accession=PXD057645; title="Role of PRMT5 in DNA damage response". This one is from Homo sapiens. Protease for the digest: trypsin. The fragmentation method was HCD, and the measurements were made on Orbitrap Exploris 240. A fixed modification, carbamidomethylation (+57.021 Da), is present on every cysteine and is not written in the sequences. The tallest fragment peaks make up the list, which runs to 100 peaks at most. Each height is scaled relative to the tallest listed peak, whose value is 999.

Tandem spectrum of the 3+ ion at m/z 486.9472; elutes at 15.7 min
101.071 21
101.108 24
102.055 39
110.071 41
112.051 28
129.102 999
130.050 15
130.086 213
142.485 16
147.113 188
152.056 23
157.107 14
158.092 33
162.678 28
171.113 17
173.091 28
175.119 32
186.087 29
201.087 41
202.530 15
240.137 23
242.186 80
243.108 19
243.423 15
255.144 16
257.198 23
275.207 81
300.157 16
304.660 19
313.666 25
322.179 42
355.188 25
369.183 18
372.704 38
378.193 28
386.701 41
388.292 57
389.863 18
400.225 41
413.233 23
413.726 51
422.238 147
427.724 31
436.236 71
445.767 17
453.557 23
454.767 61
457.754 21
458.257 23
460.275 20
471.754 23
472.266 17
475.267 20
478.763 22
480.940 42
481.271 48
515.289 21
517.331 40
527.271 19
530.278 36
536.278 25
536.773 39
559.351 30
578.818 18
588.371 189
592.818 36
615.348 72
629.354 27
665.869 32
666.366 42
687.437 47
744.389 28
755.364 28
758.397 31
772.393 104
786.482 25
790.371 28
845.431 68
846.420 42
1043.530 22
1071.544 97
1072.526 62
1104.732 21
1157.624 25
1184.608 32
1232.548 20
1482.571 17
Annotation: 101.071: imm(Q), 101.108: imm(K), 102.055: imm(E), 129.102: y1-H2O, 130.086: y1-NH3, 147.113: y1, 257.198: y2-H2O, 275.207: y2, 300.157: int(EVA), 313.666: b5-NH3^2, 322.179: b5^2, 378.193: b6-NH3^2, 386.701: b6^2, 388.292: y3, 400.225: y7-NH3^2, 427.724: b7-NH3^2, 436.236: b7^2, 471.754: b8^2, 480.940: precursor-H2O^3, 481.271: precursor-NH3^3, 515.289: b4, 517.331: y4, 527.271: b9-H2O^2, 536.278: b9^2, 588.371: y5, 592.818: b10^2, 615.348: y10^2, 687.437: y6, 755.364: b6-NH3, 772.393: b6, 1071.544: b9
Candidate: TKREQEVAELKK
Probability correct: 99%
Modified residues: none | Monoisotopic mass: 1457.8202 Da | Precursor error: -0.3 ppm | Intensity explained: 61% | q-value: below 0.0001 | Observed mass: 1457.820 Da